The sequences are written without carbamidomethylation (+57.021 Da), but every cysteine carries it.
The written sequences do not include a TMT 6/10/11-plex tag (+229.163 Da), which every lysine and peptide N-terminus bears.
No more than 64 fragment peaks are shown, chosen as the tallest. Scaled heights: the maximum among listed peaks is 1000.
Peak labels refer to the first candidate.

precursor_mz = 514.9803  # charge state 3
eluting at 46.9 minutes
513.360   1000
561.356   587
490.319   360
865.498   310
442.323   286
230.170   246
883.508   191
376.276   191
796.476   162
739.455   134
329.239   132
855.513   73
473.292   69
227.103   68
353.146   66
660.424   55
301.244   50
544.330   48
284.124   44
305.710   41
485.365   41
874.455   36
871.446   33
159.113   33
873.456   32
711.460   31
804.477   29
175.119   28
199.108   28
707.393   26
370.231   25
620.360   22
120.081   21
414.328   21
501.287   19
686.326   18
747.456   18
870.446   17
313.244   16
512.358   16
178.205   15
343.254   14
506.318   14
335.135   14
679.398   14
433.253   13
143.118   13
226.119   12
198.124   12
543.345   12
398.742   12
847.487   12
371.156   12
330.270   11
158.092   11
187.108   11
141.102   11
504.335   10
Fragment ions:
| m/z | ion |
|---|---|
| 376.276 | y1 |
| 490.319 | y2 |
| 561.356 | y3 |
| 660.424 | y4 |
| 747.456 | y5 |
| 804.477 | y6 |
| 329.239 | b1 |
| 442.323 | b2 |
| 513.360 | b3 |
| 739.455 | b5 |
| 796.476 | b6 |
| 883.508 | b7 |
| 473.292 | y2-NH3 |
| 543.345 | y3-H2O |
| 544.330 | y3-NH3 |
| 865.498 | b7-H2O |
| 301.244 | a1 |
| 414.328 | a2 |
| 485.365 | a3 |
| 711.460 | a5 |
| 855.513 | a7 |
| 159.113 | SV-CO internal |
| 187.108 | SV internal |
| 199.108 | PE-CO internal |
| 227.103 | PE internal |
| 284.124 | PEG internal |
| 371.156 | PEGS internal |
| 230.170 | cleaved tag |
Leading candidate: VLAPEGSVANK
Certainty: 99%
PTMs: only the fixed ones | Precursor mass error: +0.5 ppm | Intensity explained: 88% | Cleavages seen: 9 of 10 | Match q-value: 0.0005 | Protein match: Ras GTPase-activating protein-binding protein 1 (G3bp1, P97855) | Protein positions: 113-123 | Specificity: one end was not made by the enzyme | Order not shown by the fragments: P4-E5

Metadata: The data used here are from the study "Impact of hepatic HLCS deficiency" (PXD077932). Sample species: Mus musculus. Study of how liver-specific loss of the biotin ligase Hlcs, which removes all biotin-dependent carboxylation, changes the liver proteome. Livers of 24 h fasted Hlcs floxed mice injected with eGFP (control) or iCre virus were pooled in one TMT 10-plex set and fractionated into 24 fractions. Experimental condition: run type: fraction series; material: liver; genotype: Hlcs floxed; time: 24 h fasted; tmt mix: eGFP-injected control and iCre-injected Hlcs liver knockout; fraction: 6. Enzymatic digestion was performed using trypsin. Spectra from Orbitrap Fusion Lumos, fragmentation method HCD.